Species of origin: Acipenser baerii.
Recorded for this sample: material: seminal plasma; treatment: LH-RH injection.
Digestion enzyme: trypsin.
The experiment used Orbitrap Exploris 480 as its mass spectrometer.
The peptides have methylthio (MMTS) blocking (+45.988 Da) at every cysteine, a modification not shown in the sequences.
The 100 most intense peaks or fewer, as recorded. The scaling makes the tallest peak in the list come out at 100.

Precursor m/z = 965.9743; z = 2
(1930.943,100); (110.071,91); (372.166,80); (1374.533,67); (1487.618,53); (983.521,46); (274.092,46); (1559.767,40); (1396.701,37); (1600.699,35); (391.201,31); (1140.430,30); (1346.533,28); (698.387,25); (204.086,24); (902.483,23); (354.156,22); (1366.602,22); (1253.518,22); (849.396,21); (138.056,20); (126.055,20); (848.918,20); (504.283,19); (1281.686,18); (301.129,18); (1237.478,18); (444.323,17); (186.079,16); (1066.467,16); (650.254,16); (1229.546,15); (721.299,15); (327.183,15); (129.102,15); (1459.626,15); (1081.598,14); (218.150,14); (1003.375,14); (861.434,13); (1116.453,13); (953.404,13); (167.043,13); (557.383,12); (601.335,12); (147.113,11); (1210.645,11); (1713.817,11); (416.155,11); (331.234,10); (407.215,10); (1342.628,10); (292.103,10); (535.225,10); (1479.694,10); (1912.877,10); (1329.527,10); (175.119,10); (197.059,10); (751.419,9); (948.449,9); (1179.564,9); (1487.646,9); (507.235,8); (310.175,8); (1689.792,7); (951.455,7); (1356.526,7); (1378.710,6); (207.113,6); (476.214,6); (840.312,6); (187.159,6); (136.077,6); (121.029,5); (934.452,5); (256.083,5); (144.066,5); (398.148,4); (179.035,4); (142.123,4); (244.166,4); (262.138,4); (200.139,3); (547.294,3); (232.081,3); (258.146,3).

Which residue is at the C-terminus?
Lysine, written K.

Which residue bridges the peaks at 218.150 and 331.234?
It works out to 113.084, which fits leucine or isoleucine (L/I) (residue mass 113.084).

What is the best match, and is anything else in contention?
AYHYDAETDNGHLLIAK - 0.99

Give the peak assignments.
147.113 y1 | 218.150 y2 | 331.234 y3 | 444.323 y4 | 1081.598 y10 | 1210.645 y11 | 1281.686 y12 | 1396.701 y13 | 1559.767 y14 | 848.918 y15^2+ | 372.166 b3 | 535.225 b4 | 650.254 b5 | 721.299 b6 | 1237.478 b11 | 1374.533 b12 | 1487.618 b13 | 1600.699 b14 | 129.102 y1-H2O | 200.139 y2-H2O | 1378.710 y13-H2O | 354.156 b3-H2O | 1356.526 b12-H2O | 207.113 a2 | 507.235 a4 | 1346.533 a12 | 1459.626 a13 | 301.129 int. YH | 416.155 int. HYD | 110.071 imm(H) | 136.077 imm(Y)